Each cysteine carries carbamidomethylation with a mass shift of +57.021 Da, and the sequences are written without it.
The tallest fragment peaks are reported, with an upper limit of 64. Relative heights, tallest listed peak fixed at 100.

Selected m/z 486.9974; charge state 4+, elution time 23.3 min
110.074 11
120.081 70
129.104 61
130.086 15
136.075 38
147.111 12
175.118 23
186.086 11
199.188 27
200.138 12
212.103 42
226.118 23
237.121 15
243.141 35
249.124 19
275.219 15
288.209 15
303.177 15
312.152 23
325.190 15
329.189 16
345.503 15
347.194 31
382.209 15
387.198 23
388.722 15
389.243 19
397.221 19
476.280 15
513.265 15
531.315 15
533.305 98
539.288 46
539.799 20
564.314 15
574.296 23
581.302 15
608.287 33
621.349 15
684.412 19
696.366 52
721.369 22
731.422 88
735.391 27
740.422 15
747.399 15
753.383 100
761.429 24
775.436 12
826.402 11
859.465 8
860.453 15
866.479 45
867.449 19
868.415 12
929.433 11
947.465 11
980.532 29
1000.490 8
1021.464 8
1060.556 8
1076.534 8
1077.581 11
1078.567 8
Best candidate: FKGQM(ox)LM(ox)PNIGYGSNKK (confident, 99%)
Chemical formula: C85H137N23O25S2; Precursor mass error: +0.4 ppm; Explained intensity: 49%; Bonds covered: 10 of 16; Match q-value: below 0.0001
Matched peaks: {"y1+": 147.11, "y4+": 476.28, "y5+": 533.31, "y6+": 696.37, "y7+": 753.38, "y8+": 866.48, "y9+": 980.53, "y10+": 1077.58, "y10++": 539.29, "b5+": 608.29, "b6+": 721.37, "b7+": 868.42, "y1-NH3+": 130.09, "y7-H2O+": 735.39, "y10-NH3+": 1060.56, "y15-H2O++": 826.40, "b8-H2O+": 947.47, "internal GQ": 186.09, "internal PN": 212.10, "internal PNI": 325.19, "internal PNIG": 382.21, "internal GSNK": 387.20, "F immonium": 120.08, "Y immonium": 136.08}

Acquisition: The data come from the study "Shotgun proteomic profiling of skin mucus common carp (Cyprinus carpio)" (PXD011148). Organism(s): Cyprinus carpio. Mucus solubilized in urea/thiourea/CHAPS lysis buffer, sonicated; 1D SDS-PAGE, silver staining, in-gel trypsin digestion; nano-LC on a 25 cm PepMap C18 column, TripleTOF 5600+ with IDA library runs and SWATH quantification. Sample details: material: skin mucus; treatment: Ichthyophthirius multifiliis exposure by cohabitation; time: 9 days post-exposure; group: exposed 9 days. For digestion, trypsin was used. Tandem mass spectra were obtained on TripleTOF 5600.